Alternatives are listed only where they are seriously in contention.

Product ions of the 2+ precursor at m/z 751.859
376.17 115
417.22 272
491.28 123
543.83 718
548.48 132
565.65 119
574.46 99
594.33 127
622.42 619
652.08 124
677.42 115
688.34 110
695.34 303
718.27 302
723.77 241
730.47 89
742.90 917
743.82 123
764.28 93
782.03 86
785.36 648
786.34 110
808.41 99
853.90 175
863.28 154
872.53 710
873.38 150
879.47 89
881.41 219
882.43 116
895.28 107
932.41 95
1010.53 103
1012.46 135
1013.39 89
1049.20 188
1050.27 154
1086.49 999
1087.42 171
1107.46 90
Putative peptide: (ac)-ASDTPGFYMDK(tmt) (99%)
Intensity explained: 67%
Cleavages seen: 9 of 10
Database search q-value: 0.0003
Protein's organism: Mus musculus
Precursor neutral mass: 1501.703 Da
Order taken from the database: P5-G6
Peak identities: 376.17 -> y1, 491.28 -> y2, 622.42 -> y3, 785.36 -> y4, 932.41 -> y5, 1086.49 -> y7, 543.83 -> y7++, 594.33 -> y8++, 652.08 -> y9++, 695.34 -> y10++, 417.22 -> b4, 718.27 -> b7, 881.41 -> b8, 1012.46 -> b9, 863.28 -> b8-H2O, 742.90 -> prec-H2O++, 786.34 -> y4 isotope, 882.43 -> b8 isotope, 1013.39 -> b9 isotope, 1087.42 -> y7 isotope

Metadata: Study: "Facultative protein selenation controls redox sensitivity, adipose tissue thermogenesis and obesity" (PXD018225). Sample from Mus musculus. Digestion was done with trypsin. Measured on LTQ Orbitrap Velos (CID). Fragment masses are of low resolution, good to about 0.5 m/z.